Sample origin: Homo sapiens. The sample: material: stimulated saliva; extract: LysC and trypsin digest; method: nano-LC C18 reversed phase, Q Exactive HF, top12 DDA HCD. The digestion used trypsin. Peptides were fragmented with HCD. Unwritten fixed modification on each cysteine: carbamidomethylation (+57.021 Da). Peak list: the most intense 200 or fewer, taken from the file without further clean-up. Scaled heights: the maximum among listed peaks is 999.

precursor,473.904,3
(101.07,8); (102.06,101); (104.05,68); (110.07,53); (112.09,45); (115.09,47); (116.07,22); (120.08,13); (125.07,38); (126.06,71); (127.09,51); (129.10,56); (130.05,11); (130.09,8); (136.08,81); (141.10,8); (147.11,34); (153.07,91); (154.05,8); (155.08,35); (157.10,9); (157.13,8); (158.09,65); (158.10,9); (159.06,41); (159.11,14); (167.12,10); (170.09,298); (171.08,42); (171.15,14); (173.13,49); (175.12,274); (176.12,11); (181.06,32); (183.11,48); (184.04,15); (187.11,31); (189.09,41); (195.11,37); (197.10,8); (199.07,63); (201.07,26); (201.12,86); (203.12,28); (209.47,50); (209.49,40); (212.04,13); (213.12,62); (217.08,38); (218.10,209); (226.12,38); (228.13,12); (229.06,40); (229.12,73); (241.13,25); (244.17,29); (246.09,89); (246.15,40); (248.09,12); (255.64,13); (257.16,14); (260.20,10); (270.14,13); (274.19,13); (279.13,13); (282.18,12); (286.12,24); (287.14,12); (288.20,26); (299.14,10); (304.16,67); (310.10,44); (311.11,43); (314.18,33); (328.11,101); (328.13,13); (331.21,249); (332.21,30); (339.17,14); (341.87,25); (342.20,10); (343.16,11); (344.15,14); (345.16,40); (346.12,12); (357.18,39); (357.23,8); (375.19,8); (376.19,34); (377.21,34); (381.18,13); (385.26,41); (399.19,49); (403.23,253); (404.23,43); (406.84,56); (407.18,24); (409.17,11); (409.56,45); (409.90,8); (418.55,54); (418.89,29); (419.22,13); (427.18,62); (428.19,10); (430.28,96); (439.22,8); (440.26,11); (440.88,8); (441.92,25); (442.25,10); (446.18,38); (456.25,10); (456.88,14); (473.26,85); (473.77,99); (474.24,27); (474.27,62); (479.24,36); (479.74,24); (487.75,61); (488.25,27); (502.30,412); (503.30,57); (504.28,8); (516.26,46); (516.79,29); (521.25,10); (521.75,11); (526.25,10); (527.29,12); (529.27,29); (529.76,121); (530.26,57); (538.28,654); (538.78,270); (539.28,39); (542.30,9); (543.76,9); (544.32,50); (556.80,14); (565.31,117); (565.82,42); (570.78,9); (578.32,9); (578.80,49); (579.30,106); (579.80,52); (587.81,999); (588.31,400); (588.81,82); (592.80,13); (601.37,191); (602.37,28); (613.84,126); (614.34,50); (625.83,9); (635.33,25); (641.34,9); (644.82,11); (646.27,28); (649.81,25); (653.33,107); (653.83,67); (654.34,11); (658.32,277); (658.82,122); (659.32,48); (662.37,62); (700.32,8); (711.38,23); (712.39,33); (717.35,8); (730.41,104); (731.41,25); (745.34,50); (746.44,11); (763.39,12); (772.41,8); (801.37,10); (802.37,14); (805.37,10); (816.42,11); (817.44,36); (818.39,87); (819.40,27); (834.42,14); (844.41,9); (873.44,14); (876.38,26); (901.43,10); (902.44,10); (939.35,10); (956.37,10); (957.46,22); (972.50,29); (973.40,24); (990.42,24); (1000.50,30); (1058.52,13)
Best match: NMVTRCNNVGVR (prob. 0.99)
Modifications: only the fixed ones
Chemical formula: C55H98N22O18S2
Monoisotopic mass: 1418.6871 Da
Bond coverage: 10 of 11
Precursor neutral mass: 1418.690 Da
Order not fixed by the main ion series: C6-N7
Ion assignments:
immonium M: 104.05
immonium R-NH3: 112.09
int(VG-CO): 129.10
int(VG): 157.10
y(1)-NH3: 158.09
int(VT-CO): 173.13
y(1): 175.12
y(1) iso1: 176.12
int(VT-H2O): 183.11
int(VT): 201.12
a(2): 218.10
b(2)-NH3: 229.06
b(2): 246.09
y(2)-NH3: 257.16
y(2): 274.19
y(3)-NH3: 314.18
b(3)-NH3: 328.13
y(3): 331.21
y(3) iso1: 332.21
b(3): 345.16
int(VTR): 357.23
y(4): 430.28
y(8)-NH3(2+): 479.24
y(8)-NH3(2+) iso1: 479.74
y(8)(2+): 487.75
y(8)(2+) iso1: 488.25
y(5)-NH3: 527.29
y(9)-H2O(2+): 529.27
y(9)-NH3(2+): 529.76
y(9)-NH3(2+) iso1: 530.26
y(9)(2+): 538.28
y(9)(2+) iso1: 538.78
y(9)(2+) iso2: 539.28
y(5): 544.32
y(10)-H2O(2+): 578.80
y(10)-NH3(2+): 579.30
y(10)-NH3(2+) iso1: 579.80
y(10)(2+): 587.81
y(10)(2+) iso1: 588.31
y(10)(2+) iso2: 588.81
y(6)-NH3: 641.34
y(11)-NH3(2+): 644.82
y(11)(2+): 653.33
y(11)(2+) iso1: 653.83
y(11)(2+) iso2: 654.34
y(7)-NH3: 801.37
y(7): 818.39
y(7) iso1: 819.40
b(7): 876.38
y(8)-NH3: 957.46
b(8)-NH3: 973.40
b(8): 990.42
y(9)-NH3: 1058.52